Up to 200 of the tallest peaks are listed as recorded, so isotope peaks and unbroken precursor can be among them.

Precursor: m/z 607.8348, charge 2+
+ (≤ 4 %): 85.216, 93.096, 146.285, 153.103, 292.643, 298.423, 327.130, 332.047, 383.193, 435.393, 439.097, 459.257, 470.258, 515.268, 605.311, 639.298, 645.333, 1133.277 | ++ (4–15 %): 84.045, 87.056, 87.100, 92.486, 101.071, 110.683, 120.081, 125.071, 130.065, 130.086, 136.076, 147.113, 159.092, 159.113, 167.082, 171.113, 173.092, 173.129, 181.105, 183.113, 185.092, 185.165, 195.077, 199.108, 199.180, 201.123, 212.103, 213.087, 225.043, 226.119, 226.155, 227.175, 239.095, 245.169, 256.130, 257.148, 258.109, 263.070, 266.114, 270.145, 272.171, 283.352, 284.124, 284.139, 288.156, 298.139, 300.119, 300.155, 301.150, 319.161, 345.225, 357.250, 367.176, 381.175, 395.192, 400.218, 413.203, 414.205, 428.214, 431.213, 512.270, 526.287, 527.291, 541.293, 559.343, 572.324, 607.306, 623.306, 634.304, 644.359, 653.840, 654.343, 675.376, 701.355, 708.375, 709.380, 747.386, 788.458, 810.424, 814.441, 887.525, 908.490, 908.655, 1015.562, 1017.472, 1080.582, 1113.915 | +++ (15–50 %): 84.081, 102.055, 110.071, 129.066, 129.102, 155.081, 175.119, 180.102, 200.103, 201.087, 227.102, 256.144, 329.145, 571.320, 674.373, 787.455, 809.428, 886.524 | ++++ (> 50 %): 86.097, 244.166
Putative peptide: AGAEVIDTTIPK
Match confidence: 0.99
PTMs: none | Cleavages seen: 9 of 11 | Precursor neutral mass: 1213.655 Da
Fragment annotation: 84.05 immonium E-H2O, 84.08 immonium K-NH3, 86.10 immonium L/I, 87.10 immonium L/I M+1, 101.07 a2, 102.06 immonium E, 129.07 b2, 129.10 y1-H2O, 130.09 y1-NH3, 147.11 y1, 200.10 b3, 226.16 y2-H2O, 244.17 y2, 245.17 y2 M+1, 258.11 int. GAE, 300.16 int. AEV, 301.15 a4, 329.15 b4, 357.25 y3, 400.22 a5, 428.21 b5, 431.21 int. IDTT, 541.29 b6, 559.34 y5, 674.37 y6, 675.38 y6 M+1, 787.46 y7, 788.46 y7 M+1, 886.52 y8, 887.53 y8 M+1, 1015.56 y9
Likely interfering peptide: AGPWTPEATVTHPEAVR (3+), giving 175.12 y1, 226.12 b3, 345.23 y3, 571.32 y5, 708.38 y6, 809.43 y7, 908.49 y8, 1080.58 y10

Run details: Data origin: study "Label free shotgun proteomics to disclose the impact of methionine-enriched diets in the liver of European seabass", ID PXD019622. Source species: Dicentrarchus labrax. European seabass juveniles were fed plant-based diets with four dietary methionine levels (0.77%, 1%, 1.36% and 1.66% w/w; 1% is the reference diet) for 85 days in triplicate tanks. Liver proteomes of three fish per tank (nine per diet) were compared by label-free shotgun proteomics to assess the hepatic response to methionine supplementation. Sample details: material: liver; time: 85 days of feeding. The digest was prepared with trypsin. Acquisition was done on Q Exactive.